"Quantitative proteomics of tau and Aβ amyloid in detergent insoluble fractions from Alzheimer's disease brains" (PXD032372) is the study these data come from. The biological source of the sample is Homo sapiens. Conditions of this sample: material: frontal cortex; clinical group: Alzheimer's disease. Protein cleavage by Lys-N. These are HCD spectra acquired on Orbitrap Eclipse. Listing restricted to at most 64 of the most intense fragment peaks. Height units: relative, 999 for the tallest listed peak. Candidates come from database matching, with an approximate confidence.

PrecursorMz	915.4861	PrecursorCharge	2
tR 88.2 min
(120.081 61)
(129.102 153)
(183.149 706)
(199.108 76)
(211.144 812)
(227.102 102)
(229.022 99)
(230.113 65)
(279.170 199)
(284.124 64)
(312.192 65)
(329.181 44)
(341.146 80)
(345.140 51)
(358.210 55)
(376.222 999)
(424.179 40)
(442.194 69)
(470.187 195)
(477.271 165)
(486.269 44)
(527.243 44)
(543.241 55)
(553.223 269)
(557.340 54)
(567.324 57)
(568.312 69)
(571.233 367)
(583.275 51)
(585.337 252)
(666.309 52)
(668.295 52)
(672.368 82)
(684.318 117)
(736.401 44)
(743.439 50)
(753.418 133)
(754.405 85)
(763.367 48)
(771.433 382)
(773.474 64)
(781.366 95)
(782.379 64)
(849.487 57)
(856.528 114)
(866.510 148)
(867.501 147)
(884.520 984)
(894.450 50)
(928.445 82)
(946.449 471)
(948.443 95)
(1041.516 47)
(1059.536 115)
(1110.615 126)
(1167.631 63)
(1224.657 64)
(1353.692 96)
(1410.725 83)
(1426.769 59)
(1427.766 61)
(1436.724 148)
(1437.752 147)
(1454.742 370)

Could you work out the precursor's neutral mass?
It comes to 1828.958 Da, via (m/z − 1.00728) × 2.

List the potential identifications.
KQTQVSVLPEGGETPLF
Confidence in the match: firm, 99%
Other candidates: none found

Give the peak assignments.
120.081  imm F
183.149  int. LP-CO
199.108  int. TP
211.144  int. LP
227.102  int. PE
230.113  int. QT
279.170  y2
284.124  int. PEG
312.192  int. TPL
329.181  int. TQV
341.146  int. PEGG
345.140  int. GGET
358.210  b3
376.222  y3
470.187  int. PEGGE
477.271  y4
486.269  b4
557.340  a5
567.324  b5-H2O
568.312  b5-NH3
571.233  int. PEGGET
585.337  b5
672.368  b6
743.439  a7
753.418  b7-H2O
754.405  b7-NH3
771.433  b7
856.528  a8
866.510  b8-H2O
867.501  b8-NH3
884.520  b8
928.445  y9-H2O
946.449  y9
1041.516  y10-H2O
1059.536  y10
1110.615  b10
1167.631  b11
1224.657  b12
1353.692  b13
1436.724  b14-H2O
1454.742  b14